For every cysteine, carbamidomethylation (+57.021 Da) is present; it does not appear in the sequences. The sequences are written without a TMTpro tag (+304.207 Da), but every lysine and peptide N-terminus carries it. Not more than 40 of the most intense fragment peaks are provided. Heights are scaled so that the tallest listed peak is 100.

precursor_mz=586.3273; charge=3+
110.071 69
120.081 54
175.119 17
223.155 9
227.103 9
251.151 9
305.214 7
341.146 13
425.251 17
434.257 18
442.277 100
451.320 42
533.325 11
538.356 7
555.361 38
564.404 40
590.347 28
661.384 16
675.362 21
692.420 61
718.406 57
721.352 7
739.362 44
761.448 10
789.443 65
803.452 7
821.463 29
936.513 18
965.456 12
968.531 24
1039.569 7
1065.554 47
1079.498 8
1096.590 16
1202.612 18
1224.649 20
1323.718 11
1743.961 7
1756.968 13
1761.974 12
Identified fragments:
* 175.119 = y1 +R
* 442.277 = y4 +PGL
* 555.361 = y5 +L
* 692.420 = y6 +H
* 821.463 = y7 +E
* 968.531 = y8 +F
* 1039.569 = y9 +A
* 1096.590 = y10 +G
* 1224.649 = y12 +GA
* 1323.718 = y13 +V
* 434.257 = b1 +E
* 533.325 = b2 +V
* 590.347 = b3 +G
* 661.384 = b4 +A
* 718.406 = b5 +G
* 789.443 = b6 +A
* 936.513 = b7 +F
* 1065.554 = b8 +E
* 1202.612 = b9 +H
* 425.251 = y4-NH3
* 803.452 = y7-H2O
* 761.448 = a6
* 1756.968 = parent
* 223.155 = int(HL-CO)
* 251.151 = int(HL)
* 110.071 = imm(H)
* 120.081 = imm(F)
* 305.214 = intact tag
Best candidate: EVGAGAFEHLPGLR (confidence 99%)
Modified residues: only the fixed ones | Chemical formula: C73[13C]7H126N20[15N]2O22 | Theoretical neutral mass: 1755.9593 Da | Error: +0.5 ppm | Matched intensity: 78% | Cleavages seen: 11 of 13 | Protein's organism: Rattus norvegicus | Residues whose order the peaks leave open: P11-L13

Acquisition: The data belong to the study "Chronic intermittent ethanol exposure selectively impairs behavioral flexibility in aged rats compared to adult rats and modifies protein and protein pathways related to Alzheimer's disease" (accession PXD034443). The origin of the sample is Rattus norvegicus. Conditions of this sample: material: hippocampus; time: aged (70 weeks old at start); tmt mix: ethanol gavage and water gavage rats; fraction: 1. The proteins were cleaved with trypsin. Measurements were performed with Q Exactive HF as the instrument.